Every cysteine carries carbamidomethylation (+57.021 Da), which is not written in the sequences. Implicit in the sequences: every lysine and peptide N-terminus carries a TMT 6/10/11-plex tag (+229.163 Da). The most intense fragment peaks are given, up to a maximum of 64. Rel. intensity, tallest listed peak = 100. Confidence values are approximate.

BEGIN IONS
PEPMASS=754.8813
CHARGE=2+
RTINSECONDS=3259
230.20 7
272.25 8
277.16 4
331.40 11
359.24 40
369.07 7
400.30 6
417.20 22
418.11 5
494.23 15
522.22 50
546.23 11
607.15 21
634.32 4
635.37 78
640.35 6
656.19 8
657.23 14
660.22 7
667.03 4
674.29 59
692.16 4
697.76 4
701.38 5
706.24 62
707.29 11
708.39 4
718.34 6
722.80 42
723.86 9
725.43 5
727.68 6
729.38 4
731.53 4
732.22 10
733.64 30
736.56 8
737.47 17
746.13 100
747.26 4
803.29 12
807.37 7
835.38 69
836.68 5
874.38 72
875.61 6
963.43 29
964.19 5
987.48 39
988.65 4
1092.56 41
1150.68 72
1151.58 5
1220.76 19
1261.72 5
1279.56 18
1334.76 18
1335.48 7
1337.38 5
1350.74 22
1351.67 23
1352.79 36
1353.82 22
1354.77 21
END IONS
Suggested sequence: EYIAEQEQNR (confidence 99%)
Molecular formula: C61[13C]4H102N17[15N]O23; Monoisotopic mass: 1507.7470 Da; Precursor error: +0.7 ppm; Explained intensity: 68%; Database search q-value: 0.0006; Source protein: Lactate dehydrogenase (PAPYR_7734, A0ABQ8UGB2); Measured neutral mass: 1507.748 Da; Order not shown by the fragments: none
Annotated peaks: 746.13 = precursor-H2O^2+ | 635.37 = b3 | 1150.68 = y9 | 874.38 = y7 | 835.38 = b5 | 706.24 = b4 | 674.29 = y5 | 522.22 = b2 | 1092.56 = b7 | 359.24 = b1 | 987.48 = y8 | 963.43 = b6 | 417.20 = y3 | 1220.76 = b8 | 1334.76 = b9 | 494.23 = a2 | 657.23 = y5-NH3 | 803.29 = y6 | 546.23 = y4 | 707.29 = b4 isotope | 272.25 = y2-NH3 | 807.37 = a5 | 400.30 = y3-NH3 | 1151.58 = y9 isotope | 418.11 = y3 isotope | 988.65 = y8 isotope

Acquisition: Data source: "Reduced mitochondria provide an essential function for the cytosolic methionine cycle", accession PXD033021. Species sampled: Paratrimastix pyriformis. Sample details: material: cells; tmt channels: differential centrifugation subcellular fractions (LOPIT). Cleavage enzyme: trypsin. Instrument = Orbitrap Fusion; fragmentation = CID. Expect fragment mass errors of up to 0.5 m/z.